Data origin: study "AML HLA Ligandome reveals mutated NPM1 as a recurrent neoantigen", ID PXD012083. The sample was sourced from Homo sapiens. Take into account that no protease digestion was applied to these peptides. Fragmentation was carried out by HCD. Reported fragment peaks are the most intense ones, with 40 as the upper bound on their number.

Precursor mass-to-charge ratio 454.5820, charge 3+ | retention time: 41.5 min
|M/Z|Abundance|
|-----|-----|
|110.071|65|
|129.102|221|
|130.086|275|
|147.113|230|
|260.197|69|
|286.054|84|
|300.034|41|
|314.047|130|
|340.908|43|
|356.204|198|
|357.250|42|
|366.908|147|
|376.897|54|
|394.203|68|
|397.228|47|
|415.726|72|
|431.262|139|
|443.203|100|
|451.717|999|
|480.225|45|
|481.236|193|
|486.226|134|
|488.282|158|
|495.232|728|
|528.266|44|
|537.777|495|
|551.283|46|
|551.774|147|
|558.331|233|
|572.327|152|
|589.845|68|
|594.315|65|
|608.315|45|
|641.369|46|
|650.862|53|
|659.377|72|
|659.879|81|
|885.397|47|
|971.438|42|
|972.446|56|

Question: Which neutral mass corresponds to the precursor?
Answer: Applying (m/z − 1.00728) × 3 yields 1360.724 Da.

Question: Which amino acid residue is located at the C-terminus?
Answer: That is lysine (K).

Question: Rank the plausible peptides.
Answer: RTRMQNDSILK
Assignment confidence: very strong

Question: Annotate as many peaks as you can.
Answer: 451.72 = b7 2+, 495.23 = b8 2+, 130.09 = y1-NH3, 147.11 = y1, 129.10 = y1-H2O, 551.77 = b9 2+, 486.23 = b8-H2O 2+, 443.20 = b7-NH3 2+, 260.20 = y2, 394.20 = b6 2+, 594.32 = y10-H2O 2+, 397.23 = b3-NH3, 885.40 = b7-NH3, 608.32 = b10 2+, 528.27 = b4-NH3